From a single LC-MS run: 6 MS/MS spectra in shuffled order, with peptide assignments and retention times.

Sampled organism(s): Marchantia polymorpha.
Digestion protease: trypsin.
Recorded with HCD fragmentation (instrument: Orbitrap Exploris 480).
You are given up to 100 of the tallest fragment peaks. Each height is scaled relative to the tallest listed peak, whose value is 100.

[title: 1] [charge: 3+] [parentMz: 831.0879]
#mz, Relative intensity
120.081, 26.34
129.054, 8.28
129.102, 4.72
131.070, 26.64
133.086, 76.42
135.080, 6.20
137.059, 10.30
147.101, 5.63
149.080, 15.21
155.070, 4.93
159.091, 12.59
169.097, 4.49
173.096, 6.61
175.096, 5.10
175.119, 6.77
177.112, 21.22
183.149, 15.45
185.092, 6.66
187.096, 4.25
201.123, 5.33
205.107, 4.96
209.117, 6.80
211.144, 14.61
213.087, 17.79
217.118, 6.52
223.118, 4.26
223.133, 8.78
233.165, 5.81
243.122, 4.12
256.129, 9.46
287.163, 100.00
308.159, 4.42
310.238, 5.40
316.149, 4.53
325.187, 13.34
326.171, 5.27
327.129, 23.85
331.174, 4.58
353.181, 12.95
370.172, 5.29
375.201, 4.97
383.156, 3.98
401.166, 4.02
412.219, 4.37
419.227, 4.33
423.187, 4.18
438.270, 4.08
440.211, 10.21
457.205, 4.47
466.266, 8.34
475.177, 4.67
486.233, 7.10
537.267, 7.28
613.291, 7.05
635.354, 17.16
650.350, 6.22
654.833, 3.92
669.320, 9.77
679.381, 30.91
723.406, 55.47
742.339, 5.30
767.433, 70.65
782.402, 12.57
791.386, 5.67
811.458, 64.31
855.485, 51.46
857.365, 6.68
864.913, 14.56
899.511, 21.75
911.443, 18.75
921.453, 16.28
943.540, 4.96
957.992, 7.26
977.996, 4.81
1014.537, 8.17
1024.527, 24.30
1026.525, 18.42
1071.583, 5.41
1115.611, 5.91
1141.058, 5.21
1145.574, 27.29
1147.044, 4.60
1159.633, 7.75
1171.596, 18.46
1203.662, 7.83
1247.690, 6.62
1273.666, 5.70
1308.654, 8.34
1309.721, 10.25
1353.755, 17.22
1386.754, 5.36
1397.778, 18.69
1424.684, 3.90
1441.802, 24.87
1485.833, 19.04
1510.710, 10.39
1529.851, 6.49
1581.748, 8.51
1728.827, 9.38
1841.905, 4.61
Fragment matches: 120.081 immonium F; 1024.527 y8+; 327.129 int PDN; 911.443 y7+; 1171.596 y9+; 1026.525 y17++; 921.453 y15++; 183.149 a2+; 211.144 b2+; 864.913 y14++; 325.187 int NPI; 782.402 y6+; 1510.710 y12+; 440.211 b4+; 669.320 y5+; 1728.827 y14+; 1581.748 y13+; 1308.654 y10+; 537.267 b5+; 175.119 y1+; 650.350 b6+; 791.386 y13++; 326.171 b3+; 1141.058 y19++; 977.996 y16++; 1841.905 y15+; 308.159 b3-H2O+; 412.219 a4+; 419.227 int IFAS; 423.187 b4-NH3+; 438.270 int NPII; 654.833 y10++
Hits:
1) LPDNPIIFASDHFLELTEYTR	99%
Recorded at 122.6 min

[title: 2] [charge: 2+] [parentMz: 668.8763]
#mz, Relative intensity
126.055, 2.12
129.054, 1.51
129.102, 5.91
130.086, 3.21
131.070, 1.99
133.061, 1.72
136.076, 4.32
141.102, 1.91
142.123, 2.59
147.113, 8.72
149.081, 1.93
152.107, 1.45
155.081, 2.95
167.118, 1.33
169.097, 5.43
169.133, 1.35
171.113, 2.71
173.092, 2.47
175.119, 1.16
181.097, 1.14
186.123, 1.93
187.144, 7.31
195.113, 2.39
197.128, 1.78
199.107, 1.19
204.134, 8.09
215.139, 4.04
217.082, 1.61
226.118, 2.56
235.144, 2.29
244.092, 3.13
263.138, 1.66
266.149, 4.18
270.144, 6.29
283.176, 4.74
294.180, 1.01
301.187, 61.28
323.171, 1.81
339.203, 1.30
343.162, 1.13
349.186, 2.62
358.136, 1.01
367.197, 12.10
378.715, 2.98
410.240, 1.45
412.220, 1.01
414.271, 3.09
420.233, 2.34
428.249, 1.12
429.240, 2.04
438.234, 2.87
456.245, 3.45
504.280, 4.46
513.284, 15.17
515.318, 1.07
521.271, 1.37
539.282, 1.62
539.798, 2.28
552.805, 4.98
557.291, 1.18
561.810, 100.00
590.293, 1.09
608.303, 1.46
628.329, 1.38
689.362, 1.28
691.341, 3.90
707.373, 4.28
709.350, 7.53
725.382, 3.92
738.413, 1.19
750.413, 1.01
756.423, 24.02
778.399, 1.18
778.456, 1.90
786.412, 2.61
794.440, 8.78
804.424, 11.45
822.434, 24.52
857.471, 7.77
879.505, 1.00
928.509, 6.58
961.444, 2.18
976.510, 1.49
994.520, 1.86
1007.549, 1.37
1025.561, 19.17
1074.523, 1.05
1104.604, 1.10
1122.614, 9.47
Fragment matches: 561.810 y12++; 301.187 y3+; 822.434 b9+; 756.423 y8+; 1025.561 y11+; 513.284 y11++; 367.197 int TPPA; 804.424 b9-H2O+; 1122.614 y12+; 794.440 a9+; 147.113 y1+; 204.134 y2+; 857.471 y9+; 187.144 a2+; 928.509 y10+; 270.144 int PAT; 129.102 y1-H2O+; 169.097 int PA; 552.805 y12-H2O++; 283.176 y3-H2O+; 504.280 y11-H2O++; 266.149 int PPA; 215.139 b2+; 456.245 y10-NH3++; 130.086 y1-NH3+; 414.271 y4+; 378.715 y8++; 155.081 int PG; 171.113 int TP-CO; 173.092 int AT; 195.113 int PP; 420.233 y9-H2O++; 429.240 y9++; 186.123 y2-H2O+; 141.102 int PA-CO; 197.128 b2-H2O+; 521.271 int PPATPG; 1007.549 y11-H2O+; 167.118 int PP-CO; 199.107 int TP; 738.413 y8-H2O+; 181.097 int TP-H2O; 343.162 int TPGS; 1104.604 y12-H2O+; 515.318 y5+; 294.180 b3-H2O+
Hits:
1) LTPPATPGSTLPGK	99%
Recorded at 56.7 min

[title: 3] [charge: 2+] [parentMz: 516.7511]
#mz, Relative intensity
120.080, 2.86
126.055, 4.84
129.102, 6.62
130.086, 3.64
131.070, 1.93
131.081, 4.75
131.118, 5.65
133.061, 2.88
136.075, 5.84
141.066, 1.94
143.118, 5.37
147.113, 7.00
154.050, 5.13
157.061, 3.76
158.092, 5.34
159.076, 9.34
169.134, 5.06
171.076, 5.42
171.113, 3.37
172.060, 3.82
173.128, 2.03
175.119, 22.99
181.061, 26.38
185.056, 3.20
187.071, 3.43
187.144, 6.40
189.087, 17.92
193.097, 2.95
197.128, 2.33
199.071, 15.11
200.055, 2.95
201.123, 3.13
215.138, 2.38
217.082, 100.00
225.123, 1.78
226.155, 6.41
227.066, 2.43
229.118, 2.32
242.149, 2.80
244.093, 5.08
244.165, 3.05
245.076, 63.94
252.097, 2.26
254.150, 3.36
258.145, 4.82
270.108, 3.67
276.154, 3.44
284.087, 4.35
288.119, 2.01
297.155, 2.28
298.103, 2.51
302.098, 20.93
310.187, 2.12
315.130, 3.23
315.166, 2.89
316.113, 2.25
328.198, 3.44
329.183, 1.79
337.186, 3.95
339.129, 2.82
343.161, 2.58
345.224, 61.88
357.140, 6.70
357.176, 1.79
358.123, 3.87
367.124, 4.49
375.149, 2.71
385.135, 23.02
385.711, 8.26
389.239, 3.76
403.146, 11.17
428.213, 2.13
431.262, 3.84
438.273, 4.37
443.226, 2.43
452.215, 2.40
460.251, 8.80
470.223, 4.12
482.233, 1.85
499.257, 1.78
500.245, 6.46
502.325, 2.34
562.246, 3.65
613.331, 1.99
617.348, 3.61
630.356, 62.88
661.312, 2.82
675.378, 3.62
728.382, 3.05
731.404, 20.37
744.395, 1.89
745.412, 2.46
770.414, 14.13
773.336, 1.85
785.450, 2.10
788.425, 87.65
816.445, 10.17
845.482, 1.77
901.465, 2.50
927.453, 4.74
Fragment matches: 217.082 a2+; 788.425 y8+; 245.076 b2+; 630.356 y6+; 345.224 y3+; 385.135 b4-H2O+; 175.119 y1+; 302.098 b3+; 731.404 y7+; 770.414 y8-H2O+; 403.146 b4+; 159.076 int GT; 460.251 y4+; 385.711 y8-H2O++; 500.245 y5-NH3+; 187.144 int TI-CO; 143.118 int IG-CO; 158.092 y1-NH3+; 131.081 int GT-CO; 284.087 b3-H2O+; 270.108 int EGT-H2O; 328.198 y3-NH3+; 187.071 int EG; 171.113 int IG; 375.149 a4+; 343.161 int IGDG; 443.226 y4-NH3+; 227.066 b2-H2O+; 215.138 int TI; 197.128 int TI-H2O; 288.119 int EGT; 613.331 y6-NH3+; 141.066 int GT-H2O; 329.183 int GTIG; 499.257 y5-H2O+
Hits:
1) DEGTIGDGLR	99%
Recorded at 51.6 min

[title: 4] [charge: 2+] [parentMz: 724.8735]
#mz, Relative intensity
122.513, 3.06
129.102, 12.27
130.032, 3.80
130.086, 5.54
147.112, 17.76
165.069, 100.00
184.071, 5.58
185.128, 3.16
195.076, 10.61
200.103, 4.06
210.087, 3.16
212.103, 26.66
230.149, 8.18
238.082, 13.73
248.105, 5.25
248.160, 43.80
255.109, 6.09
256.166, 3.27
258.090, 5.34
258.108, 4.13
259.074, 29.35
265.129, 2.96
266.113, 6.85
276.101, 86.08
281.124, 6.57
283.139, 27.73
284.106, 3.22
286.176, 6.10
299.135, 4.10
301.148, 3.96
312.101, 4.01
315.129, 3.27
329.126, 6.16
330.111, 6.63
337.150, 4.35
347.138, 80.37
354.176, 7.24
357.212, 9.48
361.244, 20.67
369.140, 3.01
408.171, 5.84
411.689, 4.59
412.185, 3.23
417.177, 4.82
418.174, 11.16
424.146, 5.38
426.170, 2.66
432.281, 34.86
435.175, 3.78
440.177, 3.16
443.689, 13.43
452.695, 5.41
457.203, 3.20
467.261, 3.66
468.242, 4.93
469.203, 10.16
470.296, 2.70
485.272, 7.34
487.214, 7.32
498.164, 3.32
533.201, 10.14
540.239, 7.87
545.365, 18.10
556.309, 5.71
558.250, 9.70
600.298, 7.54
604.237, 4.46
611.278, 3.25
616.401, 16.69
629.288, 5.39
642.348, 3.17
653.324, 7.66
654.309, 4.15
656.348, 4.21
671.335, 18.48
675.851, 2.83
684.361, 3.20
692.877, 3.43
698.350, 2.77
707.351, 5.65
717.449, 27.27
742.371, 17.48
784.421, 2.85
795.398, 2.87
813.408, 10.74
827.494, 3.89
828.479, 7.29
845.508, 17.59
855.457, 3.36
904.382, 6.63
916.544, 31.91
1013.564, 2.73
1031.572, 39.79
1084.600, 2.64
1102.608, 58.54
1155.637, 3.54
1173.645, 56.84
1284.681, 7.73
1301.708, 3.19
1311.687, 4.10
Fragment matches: 276.101 b2+; 347.138 b3+; 1102.608 y11+; 1173.645 y12+; 248.160 y2+; 1031.572 y10+; 432.281 y4+; 916.544 y9+; 259.074 b2-NH3+; 283.139 b3-CH4SO+; 717.449 y7+; 212.103 b2-CH4SO+; 361.244 y3+; 545.365 y5+; 147.112 y1+; 845.508 y8+; 616.401 y6+; 129.102 y1-H2O+; 418.174 b4+; 469.203 b5-CH4SO+; 533.201 b5+; 357.212 int TALA; 230.149 y2-H2O+; 540.239 b6-CH4SO+; 1284.681 y13-NH3+; 828.479 y8-NH3+; 354.176 b4-CH4SO+; 330.111 b3-NH3+; 904.382 b9+; 329.126 b3-H2O+; 286.176 int TAL; 130.086 y1-NH3+; 258.090 b2-H2O+; 248.105 a2+; 604.237 b6+; 258.108 int AAD; 200.103 int QA; 301.148 int AQT; 827.494 y8-H2O+; 1155.637 y12-H2O+; 692.877 prec-CH4SO++; 256.166 int ALA; 315.129 int DAQ; 1301.708 y13+; 642.348 y13-H2O++; 185.128 int AL; 1013.564 y10-H2O+; 1084.600 y11-H2O+
Hits:
1) M(ox)QAADAQTALAITK	99%
Recorded at 56.7 min

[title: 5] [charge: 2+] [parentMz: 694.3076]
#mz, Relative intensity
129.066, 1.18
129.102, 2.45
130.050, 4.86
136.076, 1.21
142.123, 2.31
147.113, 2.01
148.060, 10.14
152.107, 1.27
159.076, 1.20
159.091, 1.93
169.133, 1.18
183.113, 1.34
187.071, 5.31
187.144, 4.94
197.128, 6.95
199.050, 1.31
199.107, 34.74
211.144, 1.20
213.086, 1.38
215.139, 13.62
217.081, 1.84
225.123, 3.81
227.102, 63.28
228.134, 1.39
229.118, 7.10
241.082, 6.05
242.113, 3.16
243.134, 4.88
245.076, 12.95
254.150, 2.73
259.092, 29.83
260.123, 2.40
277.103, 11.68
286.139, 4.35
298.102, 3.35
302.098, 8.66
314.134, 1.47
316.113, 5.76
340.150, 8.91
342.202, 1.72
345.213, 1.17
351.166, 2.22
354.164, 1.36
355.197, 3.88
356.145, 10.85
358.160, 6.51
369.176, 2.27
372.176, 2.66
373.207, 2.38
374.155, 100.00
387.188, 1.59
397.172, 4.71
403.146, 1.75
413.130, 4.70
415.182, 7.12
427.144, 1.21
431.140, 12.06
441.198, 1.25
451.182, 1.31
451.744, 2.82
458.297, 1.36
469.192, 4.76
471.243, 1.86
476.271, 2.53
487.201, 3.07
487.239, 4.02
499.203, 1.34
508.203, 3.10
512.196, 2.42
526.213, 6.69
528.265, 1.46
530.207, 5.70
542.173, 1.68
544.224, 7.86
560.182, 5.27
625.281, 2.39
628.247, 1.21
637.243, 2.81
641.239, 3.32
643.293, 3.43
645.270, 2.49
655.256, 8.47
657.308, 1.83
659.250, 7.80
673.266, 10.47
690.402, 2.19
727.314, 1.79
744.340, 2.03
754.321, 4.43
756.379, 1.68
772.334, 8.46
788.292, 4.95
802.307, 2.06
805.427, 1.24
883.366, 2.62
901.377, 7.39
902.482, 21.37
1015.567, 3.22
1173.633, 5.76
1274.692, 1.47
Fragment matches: 374.155 y3+; 227.102 int PE; 199.107 int PE-CO; 259.092 y2-H2O+; 215.139 a2+; 245.076 int DE; 431.140 int DEGE; 277.103 y2+; 356.145 y3-H2O+; 673.266 b6+; 148.060 y1+; 340.150 b3-H2O+; 302.098 int DEG; 655.256 b6-H2O+; 772.334 b7+; 544.224 b5+; 901.377 b8+; 415.182 int IDEG; 229.118 int ID; 526.213 b5-H2O+; 358.160 b3+; 316.113 int EGE; 187.071 int EG; 243.134 b2+; 130.050 y1-H2O+; 469.192 b4-H2O+; 754.321 b7-H2O+; 286.139 int GEV; 487.239 y4+; 225.123 b2-H2O+; 298.102 int EGE-H2O; 487.201 b4+; 883.366 b8-H2O+; 645.270 a6+; 744.340 a7+; 471.243 int EVEI; 217.081 int DE-CO; 342.202 int VEI; 159.076 int EG-CO; 211.144 int IP
Hits:
1) EIDEGEVEIPEE	99%
Probably co-isolated: LTGTLPDTLSELK, 2+, precursor 694.39. Ions: 147.113 y1+; 373.207 b4+; 476.271 y4+; 690.402 y6+; 805.427 y7+; 902.482 y8+; 1015.567 y9+; 1173.633 y11+
Recorded at 86.4 min

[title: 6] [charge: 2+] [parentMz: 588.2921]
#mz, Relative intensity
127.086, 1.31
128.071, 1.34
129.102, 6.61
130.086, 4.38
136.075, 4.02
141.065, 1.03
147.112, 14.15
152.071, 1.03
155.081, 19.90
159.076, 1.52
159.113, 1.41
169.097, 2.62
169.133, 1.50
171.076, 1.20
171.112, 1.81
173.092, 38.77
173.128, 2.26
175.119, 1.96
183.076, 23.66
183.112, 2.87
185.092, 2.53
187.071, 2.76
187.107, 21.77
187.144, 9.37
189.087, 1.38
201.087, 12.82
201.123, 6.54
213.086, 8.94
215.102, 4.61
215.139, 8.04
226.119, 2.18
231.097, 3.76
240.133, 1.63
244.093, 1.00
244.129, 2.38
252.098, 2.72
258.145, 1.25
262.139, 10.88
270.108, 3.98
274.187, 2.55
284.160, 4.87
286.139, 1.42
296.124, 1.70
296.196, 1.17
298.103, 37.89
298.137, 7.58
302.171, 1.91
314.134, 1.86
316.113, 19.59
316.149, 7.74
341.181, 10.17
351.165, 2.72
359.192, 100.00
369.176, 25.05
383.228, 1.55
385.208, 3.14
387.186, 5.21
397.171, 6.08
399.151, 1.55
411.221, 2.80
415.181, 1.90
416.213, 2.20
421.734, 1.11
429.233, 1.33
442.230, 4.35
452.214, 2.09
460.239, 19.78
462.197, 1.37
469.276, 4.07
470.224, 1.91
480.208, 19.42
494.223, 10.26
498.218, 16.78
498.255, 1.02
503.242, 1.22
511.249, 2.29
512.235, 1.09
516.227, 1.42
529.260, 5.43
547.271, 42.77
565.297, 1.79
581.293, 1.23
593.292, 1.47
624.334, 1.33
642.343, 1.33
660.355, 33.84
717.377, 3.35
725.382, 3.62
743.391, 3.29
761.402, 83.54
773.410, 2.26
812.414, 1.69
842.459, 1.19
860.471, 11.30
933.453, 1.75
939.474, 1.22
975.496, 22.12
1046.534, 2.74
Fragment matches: 359.192 y3+; 761.402 y7+; 547.271 y5+; 173.092 a2+; 298.103 b3-H2O+; 660.355 y6+; 183.076 b2-H2O+; 975.496 y9+; 187.107 int DV-CO; 460.239 y4+; 316.113 b3+; 498.218 b5-H2O+; 147.112 y1+; 201.087 b2+; 860.471 y8+; 262.139 y2+; 341.181 y3-H2O+; 187.144 int TI-CO; 213.086 int PD; 215.139 int TI; 316.149 int DVT; 298.137 int DVT-H2O; 129.102 y1-H2O+; 201.123 int VT; 397.171 b4-H2O+; 529.260 y5-H2O+; 387.186 a4+; 284.160 int TIS-H2O; 215.102 int DV; 130.086 y1-NH3+; 442.230 y4-H2O+; 743.391 y7-H2O+; 183.112 int VT-H2O; 187.071 int AD; 1046.534 y10+; 185.092 int PD-CO; 244.129 y2-H2O+; 173.128 int VT-CO; 302.171 int TIS; 415.181 b4+; 314.134 int TPD; 296.124 int TPD-H2O; 159.076 int AD-CO; 286.139 int ADV; 516.227 b5+; 189.087 int ST; 429.233 int DVTI; 642.343 y6-H2O+; 171.076 int ST-H2O; 842.459 y8-H2O+; 421.734 y8-H2O++
Hits:
1) EADVTISTPDK	99%
Recorded at 44.1 min